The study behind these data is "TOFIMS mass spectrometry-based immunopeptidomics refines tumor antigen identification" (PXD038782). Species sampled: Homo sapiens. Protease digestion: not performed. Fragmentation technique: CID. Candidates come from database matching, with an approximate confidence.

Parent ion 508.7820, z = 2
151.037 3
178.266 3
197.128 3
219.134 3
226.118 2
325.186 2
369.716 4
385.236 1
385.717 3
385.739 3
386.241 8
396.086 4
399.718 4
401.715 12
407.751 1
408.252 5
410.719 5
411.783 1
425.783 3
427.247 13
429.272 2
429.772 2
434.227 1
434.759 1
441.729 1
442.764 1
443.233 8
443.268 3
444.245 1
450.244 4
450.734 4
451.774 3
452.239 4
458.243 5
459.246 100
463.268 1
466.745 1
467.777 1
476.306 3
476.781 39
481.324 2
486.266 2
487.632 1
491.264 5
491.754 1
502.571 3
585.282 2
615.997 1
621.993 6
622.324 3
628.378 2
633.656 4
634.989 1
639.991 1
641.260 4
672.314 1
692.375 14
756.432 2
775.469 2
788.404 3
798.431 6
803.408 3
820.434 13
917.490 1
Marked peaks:
| m/z | ion |
|---|---|
| 219.13 | y2 |
| 692.38 | y6 |
| 820.43 | y7 |
| 410.72 | y7++ |
| 917.49 | y8 |
| 459.25 | y8++ |
| 197.13 | b2 |
| 325.19 | b3 |
| 798.43 | b7 |
| 399.72 | b7++ |
| 443.23 | b8++ |
| 628.38 | y6-CH4SO |
| 756.43 | y7-CH4SO |
| 803.41 | y7-NH3 |
| 401.72 | y7-H2O++ |
| 427.25 | y8-CH4SO++ |
| 450.24 | y8-H2O++ |
| 450.73 | y8-NH3++ |
| 434.23 | b8-H2O++ |
| 476.78 | precursor-CH4SO++ |
| 226.12 | internal-PQ |
Rank 1: VPQGM[Oxidation]RISL
Confidence in the match: secure
PTMs: oxidation on M5
Chemical formula: C43H77N13O13S
Monoisotopic mass: 1015.5485 Da
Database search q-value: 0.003
From protein: V-set and immunoglobulin domain-containing protein 4 (VSIG4, Q9Y279)
Position in protein: 155-163
Species: Homo sapiens
Observed mass: 1015.549 Da
Residues whose order the peaks leave open: G4-I7